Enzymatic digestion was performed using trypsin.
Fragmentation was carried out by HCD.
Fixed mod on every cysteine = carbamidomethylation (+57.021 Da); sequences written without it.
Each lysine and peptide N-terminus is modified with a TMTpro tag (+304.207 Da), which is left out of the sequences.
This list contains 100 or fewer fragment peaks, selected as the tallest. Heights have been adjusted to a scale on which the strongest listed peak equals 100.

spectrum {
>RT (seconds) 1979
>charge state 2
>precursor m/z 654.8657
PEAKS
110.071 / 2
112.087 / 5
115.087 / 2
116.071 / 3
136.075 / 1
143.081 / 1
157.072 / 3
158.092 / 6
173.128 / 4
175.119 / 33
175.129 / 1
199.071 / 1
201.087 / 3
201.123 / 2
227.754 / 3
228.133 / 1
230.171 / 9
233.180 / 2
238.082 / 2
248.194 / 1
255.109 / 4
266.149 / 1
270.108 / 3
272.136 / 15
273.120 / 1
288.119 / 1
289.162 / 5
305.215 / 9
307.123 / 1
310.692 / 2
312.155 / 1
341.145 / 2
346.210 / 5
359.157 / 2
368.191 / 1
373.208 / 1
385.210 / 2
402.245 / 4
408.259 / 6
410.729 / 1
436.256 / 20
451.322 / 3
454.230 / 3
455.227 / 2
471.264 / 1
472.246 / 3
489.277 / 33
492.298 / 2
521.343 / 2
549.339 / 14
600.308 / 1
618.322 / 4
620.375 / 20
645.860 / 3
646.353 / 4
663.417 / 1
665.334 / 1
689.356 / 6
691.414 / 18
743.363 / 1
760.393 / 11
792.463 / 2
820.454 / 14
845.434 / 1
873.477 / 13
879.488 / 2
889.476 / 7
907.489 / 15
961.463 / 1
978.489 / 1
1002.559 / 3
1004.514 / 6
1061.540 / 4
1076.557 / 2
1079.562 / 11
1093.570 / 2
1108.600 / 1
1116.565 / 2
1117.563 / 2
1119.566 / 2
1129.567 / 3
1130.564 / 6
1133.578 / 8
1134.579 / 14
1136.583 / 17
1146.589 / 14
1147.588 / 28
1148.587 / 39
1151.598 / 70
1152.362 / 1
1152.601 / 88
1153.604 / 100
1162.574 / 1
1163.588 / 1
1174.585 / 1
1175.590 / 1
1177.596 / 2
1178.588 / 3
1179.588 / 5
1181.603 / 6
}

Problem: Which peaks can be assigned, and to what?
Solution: {"175.119": "y1+", "289.162": "y2+", "402.245": "y3+", "489.277": "y4+", "618.322": "y5+", "689.356": "y6+", "760.393": "y7+", "873.477": "y8+", "436.256": "b1+", "549.339": "b2+", "620.375": "b3+", "691.414": "b4+", "820.454": "b5+", "907.489": "b6+", "158.092": "y1-NH3+", "272.136": "y2-NH3+", "471.264": "y4-H2O+", "472.246": "y4-NH3+", "600.308": "y5-H2O+", "743.363": "y7-NH3+", "889.476": "b6-H2O+", "1002.559": "b7-H2O+", "408.259": "a1+", "521.343": "a2+", "663.417": "a4+", "792.463": "a5+", "879.488": "a6+", "645.860": "prec-H2O++", "646.353": "prec-NH3++", "270.108": "internal AES-H2O", "288.119": "internal AES", "359.157": "internal AAES", "385.210": "internal LAAE", "112.087": "immonium R-NH3", "305.215": "cleaved tag"}

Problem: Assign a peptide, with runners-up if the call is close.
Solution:
  MLAAESINR	confident